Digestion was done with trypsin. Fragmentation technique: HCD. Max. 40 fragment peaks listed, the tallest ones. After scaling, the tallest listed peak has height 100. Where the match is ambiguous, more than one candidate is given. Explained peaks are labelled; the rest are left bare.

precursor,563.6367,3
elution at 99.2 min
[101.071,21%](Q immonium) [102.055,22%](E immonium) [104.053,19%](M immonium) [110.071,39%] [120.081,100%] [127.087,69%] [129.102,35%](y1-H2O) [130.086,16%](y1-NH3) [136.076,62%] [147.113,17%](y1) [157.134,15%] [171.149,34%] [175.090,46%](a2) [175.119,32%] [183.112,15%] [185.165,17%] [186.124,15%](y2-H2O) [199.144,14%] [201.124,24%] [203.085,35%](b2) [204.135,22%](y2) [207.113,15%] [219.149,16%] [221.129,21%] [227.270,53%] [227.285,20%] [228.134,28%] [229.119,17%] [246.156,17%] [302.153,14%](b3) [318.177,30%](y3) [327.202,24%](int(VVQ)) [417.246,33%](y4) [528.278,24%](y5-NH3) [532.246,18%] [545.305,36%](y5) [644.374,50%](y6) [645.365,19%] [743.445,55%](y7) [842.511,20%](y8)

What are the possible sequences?
AMVEDSTLVVVQVNGK - 0.99

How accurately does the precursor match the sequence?
We calculate m/z 563.6344, so the error is +4.0 ppm.

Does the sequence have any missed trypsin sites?
No, none.

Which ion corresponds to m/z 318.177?
The ion y3 accounts for m/z 318.177: the last 3 residues (NGK), charge 1+.

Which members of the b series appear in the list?
b2 and b3.